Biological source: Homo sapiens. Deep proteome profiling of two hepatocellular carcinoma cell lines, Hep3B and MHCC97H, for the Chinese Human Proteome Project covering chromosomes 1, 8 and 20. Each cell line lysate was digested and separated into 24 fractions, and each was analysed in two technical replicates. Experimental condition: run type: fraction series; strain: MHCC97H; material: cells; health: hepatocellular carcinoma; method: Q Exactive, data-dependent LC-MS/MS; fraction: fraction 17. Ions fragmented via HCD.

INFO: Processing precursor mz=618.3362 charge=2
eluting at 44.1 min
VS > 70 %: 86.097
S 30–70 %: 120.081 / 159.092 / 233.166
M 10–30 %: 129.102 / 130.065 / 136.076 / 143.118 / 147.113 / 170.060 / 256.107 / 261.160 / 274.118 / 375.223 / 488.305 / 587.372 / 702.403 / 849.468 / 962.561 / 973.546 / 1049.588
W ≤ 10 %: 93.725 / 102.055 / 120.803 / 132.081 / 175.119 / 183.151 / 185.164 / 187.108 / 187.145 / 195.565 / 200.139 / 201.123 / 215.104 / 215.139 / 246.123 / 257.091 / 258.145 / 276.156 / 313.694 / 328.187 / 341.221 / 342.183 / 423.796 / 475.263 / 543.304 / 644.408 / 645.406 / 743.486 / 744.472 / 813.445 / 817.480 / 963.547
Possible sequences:
#1 WSLFDVLVEK	very high, 99%
Modified residues: none
Theoretical neutral mass: 1234.6598 Da
Mass error: -1.6 ppm
Explained intensity: 69%
Source protein: SRSF protein kinase 2 (SRPK2, P78362)
Position in protein: 639-648
Organism: Homo sapiens
Observed mass: 1234.658 Da
Residues whose order the peaks leave open: none
Ion assignments:
- 147.113: y1 +K
- 276.156: y2 +E
- 375.223: y3 +V
- 488.305: y4 +L
- 587.372: y5 +V
- 702.403: y6 +D
- 849.468: y7 +F
- 962.561: y8 +L
- 1049.588: y9 +S
- 274.118: b2 +WS
- 129.102: y1-H2O
- 258.145: y2-H2O
- 256.107: b2-H2O
- 246.123: a2
- 187.108: DV-CO internal
- 201.123: SL internal
- 215.104: DV internal
- 233.166: LF-CO internal
- 261.160: LF internal
- 328.187: DVL internal
- 86.097: L/I immonium
- 102.055: E immonium
- 120.081: F immonium
- 159.092: W immonium